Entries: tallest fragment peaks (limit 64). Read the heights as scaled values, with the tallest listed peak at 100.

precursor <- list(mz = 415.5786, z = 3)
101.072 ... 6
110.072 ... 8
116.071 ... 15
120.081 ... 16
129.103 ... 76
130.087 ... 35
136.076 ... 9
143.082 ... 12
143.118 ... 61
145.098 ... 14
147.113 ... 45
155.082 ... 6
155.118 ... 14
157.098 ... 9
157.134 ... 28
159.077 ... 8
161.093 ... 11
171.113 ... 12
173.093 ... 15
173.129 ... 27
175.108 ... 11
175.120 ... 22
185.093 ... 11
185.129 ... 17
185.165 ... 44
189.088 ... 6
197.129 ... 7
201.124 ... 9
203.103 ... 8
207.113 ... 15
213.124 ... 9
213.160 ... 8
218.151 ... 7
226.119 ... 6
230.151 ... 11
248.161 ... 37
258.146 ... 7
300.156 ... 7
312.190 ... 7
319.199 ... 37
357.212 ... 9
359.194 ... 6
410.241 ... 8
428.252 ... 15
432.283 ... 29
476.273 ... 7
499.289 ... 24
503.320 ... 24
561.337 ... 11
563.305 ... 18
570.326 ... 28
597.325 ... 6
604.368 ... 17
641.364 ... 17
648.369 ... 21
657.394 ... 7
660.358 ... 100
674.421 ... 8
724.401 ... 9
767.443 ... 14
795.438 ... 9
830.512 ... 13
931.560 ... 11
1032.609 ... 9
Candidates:
1. KLE[Carbamidomethyl]AAATALATK: 60%
2. K[Carbamidomethyl]LEAAATALATK: 10%
3. none of these: 30%
Observed mass: 1243.714 Da
Ions assigned (top candidate): 116.071 -> y2-NH3++; 129.103 -> y1-H2O; 130.087 -> y1-NH3; 147.113 -> y1; 230.151 -> y2-H2O; 248.161 -> y2; 319.199 -> y3; 357.212 -> internal ATAL; 410.241 -> b3-H2O; 428.252 -> b3; 432.283 -> y4; 499.289 -> b4; 503.320 -> y5; 570.326 -> b5; 604.368 -> y6; 641.364 -> b6; 657.394 -> y7-H2O; 724.401 -> b7-H2O; 795.438 -> b8-H2O

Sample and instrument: The sample was sourced from Mus musculus. Cleaved with trypsin. The mass spectrometer was Q Exactive HF. Charge deconvolution was applied to those fragments whose charge was readable.